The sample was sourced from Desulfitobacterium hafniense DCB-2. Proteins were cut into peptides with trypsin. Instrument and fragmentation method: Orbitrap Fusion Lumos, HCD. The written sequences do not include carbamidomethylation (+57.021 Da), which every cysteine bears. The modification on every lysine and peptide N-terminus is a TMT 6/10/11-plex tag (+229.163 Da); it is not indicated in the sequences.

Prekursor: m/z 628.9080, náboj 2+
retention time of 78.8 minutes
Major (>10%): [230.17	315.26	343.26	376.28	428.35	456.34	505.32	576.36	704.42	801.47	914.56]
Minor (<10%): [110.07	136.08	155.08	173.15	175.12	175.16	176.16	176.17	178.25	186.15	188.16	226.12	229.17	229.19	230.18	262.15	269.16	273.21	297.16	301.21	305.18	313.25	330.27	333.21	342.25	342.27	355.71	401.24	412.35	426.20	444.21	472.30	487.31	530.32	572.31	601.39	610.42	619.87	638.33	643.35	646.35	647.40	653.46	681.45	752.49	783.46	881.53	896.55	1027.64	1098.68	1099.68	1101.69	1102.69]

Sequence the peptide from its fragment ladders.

Taking the precursor at m/z 628.9080 with its charge of 2+, we get a neutral mass of 1255.801 Da.

y ions read from the C-terminal end; the starting point is water plus a proton (19.018):
y1 376.28: +357.26 = K(+229.16)
y2 505.32: +129.04 = E
y3 576.36: +71.04 = A
y4 647.40: +71.04 = A
y5 704.42: +57.02 = G
y6 801.47: +97.05 = P
y7 914.56: +113.09 = L/I
What is left from the last y ion to MH+: 342.25 = L/I with the terminal +229.16

b ions read from the N-terminal end; the starting point is a proton (1.007):
b1 343.26: +342.25 = L/I with the terminal +229.16
b2 456.34: +113.08 = L/I
b4 610.42: +154.08 = a gap, perhaps G + P
b5 681.45: +71.03 = A
b6 752.49: +71.04 = A
b7 881.53: +129.04 = E
Step from the last b ion to MH+ less water: 357.27 = K(+229.16)

Result: IIPGAAEK, 1255.791 Da (calculated). Telling L from I takes more than these masses.

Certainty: 99%
Matched peaks: [(155.08, "PG internal"), (226.12, "PGA internal"), (230.17, "whole tag"), (297.16, "PGAA internal"), (315.26, "a(1)"), (343.26, "b(1)"), (376.28, "y(1)"), (401.24, "y(6) 2+"), (426.20, "PGAAE internal"), (428.35, "a(2)"), (456.34, "b(2)"), (487.31, "y(2)-H2O"), (505.32, "y(2)"), (576.36, "y(3)"), (610.42, "b(4)"), (647.40, "y(4)"), (653.46, "a(5)"), (681.45, "b(5)"), (704.42, "y(5)"), (752.49, "b(6)"), (783.46, "y(6)-H2O"), (801.47, "y(6)"), (881.53, "b(7)"), (896.55, "y(7)-H2O"), (914.56, "y(7)")]